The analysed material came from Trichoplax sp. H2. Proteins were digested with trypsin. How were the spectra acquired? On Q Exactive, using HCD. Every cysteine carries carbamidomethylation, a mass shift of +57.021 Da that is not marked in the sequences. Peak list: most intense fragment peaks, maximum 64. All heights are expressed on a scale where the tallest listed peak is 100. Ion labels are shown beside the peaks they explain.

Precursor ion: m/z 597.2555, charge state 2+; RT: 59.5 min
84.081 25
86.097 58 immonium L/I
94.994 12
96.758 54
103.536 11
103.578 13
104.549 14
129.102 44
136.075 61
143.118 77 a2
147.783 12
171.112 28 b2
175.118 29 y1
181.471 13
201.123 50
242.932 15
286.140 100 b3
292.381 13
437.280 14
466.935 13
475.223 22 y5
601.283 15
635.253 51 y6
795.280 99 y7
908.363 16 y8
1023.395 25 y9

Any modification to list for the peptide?
Nope.

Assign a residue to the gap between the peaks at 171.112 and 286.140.
The gap is 115.028, which matches aspartate (D), residue mass 115.027.

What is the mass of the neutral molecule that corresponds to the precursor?
That works out to 1192.496 Da: (m/z − 1.00728) × 2.

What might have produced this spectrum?
VADICCGAGDR (confidence 99%)

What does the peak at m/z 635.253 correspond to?
Peak m/z 635.253 -> y6: the last 6 residues (CGAGDR), charge 1+.